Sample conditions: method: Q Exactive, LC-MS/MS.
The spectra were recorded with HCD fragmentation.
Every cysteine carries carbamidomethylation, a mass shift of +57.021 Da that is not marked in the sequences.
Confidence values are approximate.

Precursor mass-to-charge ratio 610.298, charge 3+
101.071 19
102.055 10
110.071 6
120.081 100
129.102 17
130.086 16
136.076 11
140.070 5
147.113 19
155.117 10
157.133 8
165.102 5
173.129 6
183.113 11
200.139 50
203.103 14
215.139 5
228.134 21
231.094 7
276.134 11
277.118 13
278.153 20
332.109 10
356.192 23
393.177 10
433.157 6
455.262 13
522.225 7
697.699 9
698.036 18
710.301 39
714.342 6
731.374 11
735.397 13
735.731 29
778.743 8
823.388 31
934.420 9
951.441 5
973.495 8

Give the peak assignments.
imm(Q) (101.07), imm(E) (102.06), imm(F) (120.08), y1-H2O (129.10), y1-NH3 (130.09), y1 (147.11), a2 (200.14), LT internal (215.14), b2 (228.13), FQ internal (276.13), FE internal (277.12), y2 (278.15), SED internal (332.11), b3 (356.19), y3 (393.18), TSED internal (433.16), b4 (455.26), y4 (522.23), y6 (710.30), b6-NH3 (714.34), b6 (731.37), y7 (823.39), y8-NH3 (934.42), y8 (951.44)

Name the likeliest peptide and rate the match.
NIQVFEFQLTSEDMK (prob. 0.99)